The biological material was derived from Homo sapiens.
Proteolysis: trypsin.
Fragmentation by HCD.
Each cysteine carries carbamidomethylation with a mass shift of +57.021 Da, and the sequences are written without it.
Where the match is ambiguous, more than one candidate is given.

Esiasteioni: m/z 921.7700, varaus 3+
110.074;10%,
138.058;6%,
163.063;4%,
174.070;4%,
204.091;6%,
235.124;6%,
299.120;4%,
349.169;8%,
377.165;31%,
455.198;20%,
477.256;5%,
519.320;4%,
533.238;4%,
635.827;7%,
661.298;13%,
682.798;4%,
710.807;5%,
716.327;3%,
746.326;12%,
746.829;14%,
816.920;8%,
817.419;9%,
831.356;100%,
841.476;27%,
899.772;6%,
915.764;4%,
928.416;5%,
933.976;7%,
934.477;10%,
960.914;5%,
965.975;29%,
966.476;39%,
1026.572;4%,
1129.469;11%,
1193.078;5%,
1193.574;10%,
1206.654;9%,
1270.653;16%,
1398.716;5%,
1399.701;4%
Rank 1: QQHPGGGADPWPHGAPM(+15.99)GGAPPGLGSWK (60%); else LSTSSNSQRATHYHLSSQVQEM(+15.99)AGK (10%)
Fragment ions (top candidate):
imm(H): 110.074
y13^2: 635.827
p-18^3: 915.764